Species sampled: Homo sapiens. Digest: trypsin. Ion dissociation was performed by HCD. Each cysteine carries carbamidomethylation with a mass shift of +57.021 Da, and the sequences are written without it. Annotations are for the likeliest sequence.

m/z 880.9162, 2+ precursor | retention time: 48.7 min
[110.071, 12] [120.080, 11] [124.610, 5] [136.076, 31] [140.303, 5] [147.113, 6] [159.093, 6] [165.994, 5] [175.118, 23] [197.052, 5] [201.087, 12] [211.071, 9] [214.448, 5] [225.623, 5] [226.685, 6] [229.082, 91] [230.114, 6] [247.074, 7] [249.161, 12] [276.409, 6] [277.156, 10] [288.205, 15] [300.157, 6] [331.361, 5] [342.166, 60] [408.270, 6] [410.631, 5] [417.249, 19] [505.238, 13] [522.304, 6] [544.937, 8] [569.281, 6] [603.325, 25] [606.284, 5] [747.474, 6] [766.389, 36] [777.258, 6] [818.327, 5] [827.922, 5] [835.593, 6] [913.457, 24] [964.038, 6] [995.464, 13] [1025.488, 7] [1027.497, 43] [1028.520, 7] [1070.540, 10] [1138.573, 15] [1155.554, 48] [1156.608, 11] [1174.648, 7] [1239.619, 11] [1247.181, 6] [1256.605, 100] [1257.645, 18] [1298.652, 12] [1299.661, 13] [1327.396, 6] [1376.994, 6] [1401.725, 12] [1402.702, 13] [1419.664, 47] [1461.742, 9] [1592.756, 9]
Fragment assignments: y9+ 1256.61, b2+ 229.08, b3+ 342.17, y8+ 1155.55, y10+ 1419.66, y7+ 1027.50, y5+ 766.39, imm. Y 136.08, y4+ 603.33, y6+ 913.46, y1+ 175.12, y3+ 417.25, y2+ 288.21, b4+ 505.24, b8+ 995.46, IY-CO internal 249.16, a2+ 201.09, imm. F 120.08, IY internal 277.16, b2-H2O+ 211.07, y8-H2O++ 569.28, TQ internal 230.11, imm. W 159.09, b5+ 606.28
What it could be:
#1 (ac)-ADIYTQNFYWELR, 0.99
Mods: acetylation on the N-terminus; Molecular formula: C83H113N19O24; Theoretical neutral mass: 1759.8206 Da; Precursor error: -1.6 ppm; Species: Homo sapiens; Neutral mass: 1759.818 Da; Order taken from the database: A1-D2